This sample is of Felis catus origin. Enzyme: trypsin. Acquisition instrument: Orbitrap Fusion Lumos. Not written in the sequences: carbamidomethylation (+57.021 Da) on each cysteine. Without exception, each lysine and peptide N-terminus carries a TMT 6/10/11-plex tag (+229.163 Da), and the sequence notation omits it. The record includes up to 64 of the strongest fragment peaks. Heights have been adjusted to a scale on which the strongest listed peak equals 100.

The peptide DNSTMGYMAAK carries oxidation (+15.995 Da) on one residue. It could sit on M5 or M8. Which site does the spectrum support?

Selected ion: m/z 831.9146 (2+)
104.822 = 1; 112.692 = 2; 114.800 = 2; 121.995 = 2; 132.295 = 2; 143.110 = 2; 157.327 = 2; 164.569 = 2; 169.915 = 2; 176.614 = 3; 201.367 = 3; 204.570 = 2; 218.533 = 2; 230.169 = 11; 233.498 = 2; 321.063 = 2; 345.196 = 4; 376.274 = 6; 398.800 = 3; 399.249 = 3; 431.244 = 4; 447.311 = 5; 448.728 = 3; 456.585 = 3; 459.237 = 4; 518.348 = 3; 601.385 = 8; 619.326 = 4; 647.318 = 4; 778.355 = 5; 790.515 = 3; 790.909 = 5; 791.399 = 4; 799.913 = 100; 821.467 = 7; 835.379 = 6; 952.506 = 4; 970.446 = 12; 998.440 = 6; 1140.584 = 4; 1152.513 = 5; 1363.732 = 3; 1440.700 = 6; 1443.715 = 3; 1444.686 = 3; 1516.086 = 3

Ion evidence (b5+ at 778.355, b6+ at 835.379 and b7+ at 998.440) fits M8, not M5. Site assignment: M8 (DNSTMGYM(+15.99)AAK).

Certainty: almost certain
Peaks accounted for: parent-CH4SO++ (799.913) | a7+ (970.446) | intact tag (230.169) | y4-CH4SO+ (601.385) | y6-CH4SO+ (821.467) | y1+ (376.274) | b7+ (998.440) | b6+ (835.379) | b5+ (778.355) | y2+ (447.311) | b9-CH4SO+ (1152.513) | a2+ (431.244) | b2+ (459.237) | b1+ (345.196) | b4+ (647.318) | y7-CH4SO+ (952.506) | y9-CH4SO+ (1140.584) | a4+ (619.326) | y3+ (518.348)